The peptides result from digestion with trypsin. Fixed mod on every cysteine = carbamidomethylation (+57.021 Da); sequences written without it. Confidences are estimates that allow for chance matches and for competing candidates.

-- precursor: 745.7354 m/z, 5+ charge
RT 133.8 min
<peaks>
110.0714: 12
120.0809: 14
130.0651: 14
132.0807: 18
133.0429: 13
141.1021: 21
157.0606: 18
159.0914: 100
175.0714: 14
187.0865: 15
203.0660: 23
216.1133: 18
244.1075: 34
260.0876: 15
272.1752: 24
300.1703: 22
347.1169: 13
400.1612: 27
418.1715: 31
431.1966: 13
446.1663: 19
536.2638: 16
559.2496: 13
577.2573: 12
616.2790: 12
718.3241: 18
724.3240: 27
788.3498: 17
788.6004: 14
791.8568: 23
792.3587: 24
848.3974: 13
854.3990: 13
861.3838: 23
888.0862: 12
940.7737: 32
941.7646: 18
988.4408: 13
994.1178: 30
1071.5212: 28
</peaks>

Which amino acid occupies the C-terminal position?
Arginine, i.e. R.

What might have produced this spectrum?
SDGWLWCGTTTDYDKDKLFGFCPLHFEGSER
Confidence in the match: 0.99
Other candidates: n/a

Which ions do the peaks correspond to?
m/z 159.0914: immonium W
m/z 244.1075: int GW
m/z 940.7737: y24+++
m/z 418.1715: a4
m/z 994.1178: y25+++
m/z 1071.5212: y9
m/z 724.3240: y6
m/z 792.3587: y13++ 13C
m/z 272.1752: int WL-CO
m/z 203.0660: b2
m/z 861.3838: y7
m/z 791.8568: y13++
m/z 300.1703: int WL
m/z 446.1663: b4
m/z 216.1133: int GW-CO
m/z 718.3241: y12++
m/z 536.2638: y9++
m/z 260.0876: b3
m/z 120.0809: immonium F
m/z 175.0714: a2
m/z 854.3990: y21+++
m/z 347.1169: int WC
m/z 848.3974: y14++
m/z 431.1966: y7++
m/z 559.2496: b5
m/z 133.0429: immonium C(cam)
m/z 616.2790: y10++
m/z 888.0862: y22+++
m/z 110.0714: immonium H
m/z 577.2573: y5